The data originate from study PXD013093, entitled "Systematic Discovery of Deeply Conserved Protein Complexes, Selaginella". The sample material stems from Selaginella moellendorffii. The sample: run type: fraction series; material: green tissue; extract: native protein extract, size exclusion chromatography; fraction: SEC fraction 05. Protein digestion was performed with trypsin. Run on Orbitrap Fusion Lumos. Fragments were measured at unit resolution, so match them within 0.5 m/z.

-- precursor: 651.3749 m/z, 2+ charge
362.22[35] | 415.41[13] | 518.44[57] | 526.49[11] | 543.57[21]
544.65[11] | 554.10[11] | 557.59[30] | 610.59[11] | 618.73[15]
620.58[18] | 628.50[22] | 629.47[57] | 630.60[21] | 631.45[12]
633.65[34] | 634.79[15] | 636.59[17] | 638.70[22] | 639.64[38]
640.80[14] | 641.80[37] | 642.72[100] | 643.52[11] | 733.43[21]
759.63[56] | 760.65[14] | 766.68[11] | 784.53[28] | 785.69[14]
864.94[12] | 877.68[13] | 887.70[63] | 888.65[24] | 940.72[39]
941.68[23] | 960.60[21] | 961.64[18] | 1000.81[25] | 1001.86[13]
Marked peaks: 362.22 (y3), 415.41 (b4), 518.44 (y5), 526.49 (b5-17), 543.57 (b5), 557.59 (y10(2+)), 628.50 (y6-18 or a6), 642.72 (parent-18(2+)), 759.63 (y7), 760.65 (y7 isotope), 766.68 (b7-18), 784.53 (b7), 785.69 (b7 isotope), 887.70 (y8), 888.65 (y8 isotope), 940.72 (b9), 941.68 (b9 isotope), 1000.81 (y9), 1001.86 (y9 isotope)
Rank 1: TSLLQIQGVNTK
Confidence: 0.99
Alternatives: none in contention
Modifications: none
Elemental formula: C56H100N16O19
Precursor error: +0.1 ppm
Explained intensity: 58%
Cleavages seen: 6 of 11
Peptide ends: one end was not made by the enzyme